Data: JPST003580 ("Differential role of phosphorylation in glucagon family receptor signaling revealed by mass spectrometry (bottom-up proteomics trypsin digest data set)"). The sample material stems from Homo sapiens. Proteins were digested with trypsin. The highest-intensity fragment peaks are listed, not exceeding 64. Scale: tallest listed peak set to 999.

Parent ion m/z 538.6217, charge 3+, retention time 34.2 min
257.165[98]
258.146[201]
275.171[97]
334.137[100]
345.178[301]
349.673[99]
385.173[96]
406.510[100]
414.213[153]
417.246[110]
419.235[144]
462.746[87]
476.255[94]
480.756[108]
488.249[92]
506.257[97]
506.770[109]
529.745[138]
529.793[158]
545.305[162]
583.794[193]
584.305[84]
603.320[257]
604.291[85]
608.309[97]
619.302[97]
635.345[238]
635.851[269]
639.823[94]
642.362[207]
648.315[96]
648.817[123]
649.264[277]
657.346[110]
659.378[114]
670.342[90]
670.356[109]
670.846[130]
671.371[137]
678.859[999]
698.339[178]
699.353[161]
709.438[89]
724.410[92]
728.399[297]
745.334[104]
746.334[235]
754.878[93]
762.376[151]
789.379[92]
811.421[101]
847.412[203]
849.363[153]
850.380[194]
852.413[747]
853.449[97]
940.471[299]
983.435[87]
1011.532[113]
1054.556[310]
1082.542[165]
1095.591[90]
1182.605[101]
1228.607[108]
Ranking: {"(+57.02)-TVSPDRLELEAAQK": "unlikely, 35%"}
Precursor neutral mass: 1612.843 Da
Explained peaks: y12++ (678.859), b3+ (345.178), y13++ (728.399), y11++ isotope (635.851), y11++ (635.345), b2+ (258.146), b12++ isotope (670.846), y6+ (659.378), y4+ (417.246), y2+ (275.171), b12++ (670.342)